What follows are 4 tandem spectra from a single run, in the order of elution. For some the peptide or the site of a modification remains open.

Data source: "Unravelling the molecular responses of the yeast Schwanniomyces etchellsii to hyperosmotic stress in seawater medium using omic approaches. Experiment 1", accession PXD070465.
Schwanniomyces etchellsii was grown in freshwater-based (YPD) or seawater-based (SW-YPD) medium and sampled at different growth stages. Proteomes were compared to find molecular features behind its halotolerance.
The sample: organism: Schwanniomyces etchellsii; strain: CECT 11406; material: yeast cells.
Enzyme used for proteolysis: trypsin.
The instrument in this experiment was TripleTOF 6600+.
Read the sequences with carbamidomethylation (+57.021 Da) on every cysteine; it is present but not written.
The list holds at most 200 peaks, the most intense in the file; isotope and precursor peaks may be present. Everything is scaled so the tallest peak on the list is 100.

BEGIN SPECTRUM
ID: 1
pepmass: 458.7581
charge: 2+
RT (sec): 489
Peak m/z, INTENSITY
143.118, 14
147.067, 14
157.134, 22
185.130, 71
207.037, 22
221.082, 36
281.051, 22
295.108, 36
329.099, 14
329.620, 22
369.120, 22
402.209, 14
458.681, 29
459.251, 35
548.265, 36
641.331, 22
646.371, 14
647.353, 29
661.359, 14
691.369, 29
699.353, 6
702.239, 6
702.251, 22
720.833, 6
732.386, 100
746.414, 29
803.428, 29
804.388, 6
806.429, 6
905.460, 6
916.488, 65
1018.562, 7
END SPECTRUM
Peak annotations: y5+ = 548.27, y6+ +L = 661.36, y7+ +A = 732.39, y8+ +A = 803.43, y8++ = 402.21, b2+ +LA = 185.13, b7+ = 699.35, a2+ = 157.13
Match: LAALQSDAK (prob. 0.75) or another sequence or form (prob. 0.25)

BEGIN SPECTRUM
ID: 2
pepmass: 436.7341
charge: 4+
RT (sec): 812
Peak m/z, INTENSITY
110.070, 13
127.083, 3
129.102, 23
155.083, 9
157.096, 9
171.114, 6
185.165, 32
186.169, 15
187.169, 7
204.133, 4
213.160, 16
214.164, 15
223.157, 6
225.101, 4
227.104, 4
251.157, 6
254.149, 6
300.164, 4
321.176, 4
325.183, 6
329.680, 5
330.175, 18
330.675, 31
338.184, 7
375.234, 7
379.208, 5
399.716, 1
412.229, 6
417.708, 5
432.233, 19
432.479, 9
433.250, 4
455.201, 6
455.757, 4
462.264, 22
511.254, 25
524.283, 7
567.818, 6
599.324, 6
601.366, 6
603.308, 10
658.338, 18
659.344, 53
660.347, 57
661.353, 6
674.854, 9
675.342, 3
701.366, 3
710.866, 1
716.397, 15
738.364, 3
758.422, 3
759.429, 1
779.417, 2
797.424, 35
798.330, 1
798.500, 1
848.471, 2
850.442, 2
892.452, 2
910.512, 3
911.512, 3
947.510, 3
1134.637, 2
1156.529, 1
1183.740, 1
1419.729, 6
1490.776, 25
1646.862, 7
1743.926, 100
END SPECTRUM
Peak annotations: -
Match: unassigned

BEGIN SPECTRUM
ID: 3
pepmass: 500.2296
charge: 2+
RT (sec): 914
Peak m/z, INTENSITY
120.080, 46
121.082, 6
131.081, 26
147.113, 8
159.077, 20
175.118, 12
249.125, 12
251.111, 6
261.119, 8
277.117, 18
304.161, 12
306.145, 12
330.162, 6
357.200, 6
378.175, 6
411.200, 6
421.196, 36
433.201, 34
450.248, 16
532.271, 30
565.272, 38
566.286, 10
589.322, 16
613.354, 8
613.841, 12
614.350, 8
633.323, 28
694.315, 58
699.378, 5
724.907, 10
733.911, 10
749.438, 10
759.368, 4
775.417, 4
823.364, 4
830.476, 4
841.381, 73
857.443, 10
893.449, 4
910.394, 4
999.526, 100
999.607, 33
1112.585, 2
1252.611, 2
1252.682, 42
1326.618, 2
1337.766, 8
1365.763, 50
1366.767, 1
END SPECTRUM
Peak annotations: y1+ +R = 175.12, y3+ +FQ = 450.25, y4+ +D = 565.27, y5+ +E = 694.32, y6+ +F = 841.38, y6++ = 421.20, b2+ +SA = 159.08, b3+ +F = 306.15, y6-H2O+ = 823.36, a2+ = 131.08, imm(F) = 120.08, imm(F) isotope = 121.08
Match: SAFEDFQR (prob. 0.90)

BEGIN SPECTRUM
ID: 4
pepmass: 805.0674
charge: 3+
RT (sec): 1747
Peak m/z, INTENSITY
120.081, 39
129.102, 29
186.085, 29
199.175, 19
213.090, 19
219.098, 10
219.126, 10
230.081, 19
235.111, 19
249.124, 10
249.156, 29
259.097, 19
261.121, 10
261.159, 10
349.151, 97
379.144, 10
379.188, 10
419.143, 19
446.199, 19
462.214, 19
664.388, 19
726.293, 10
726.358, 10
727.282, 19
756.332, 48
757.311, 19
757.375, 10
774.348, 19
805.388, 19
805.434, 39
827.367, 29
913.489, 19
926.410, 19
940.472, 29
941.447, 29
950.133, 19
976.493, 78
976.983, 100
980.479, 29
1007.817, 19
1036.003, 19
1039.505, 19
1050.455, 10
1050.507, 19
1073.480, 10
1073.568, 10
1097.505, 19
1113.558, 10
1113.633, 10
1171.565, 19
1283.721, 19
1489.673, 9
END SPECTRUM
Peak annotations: -
Match: no reliable match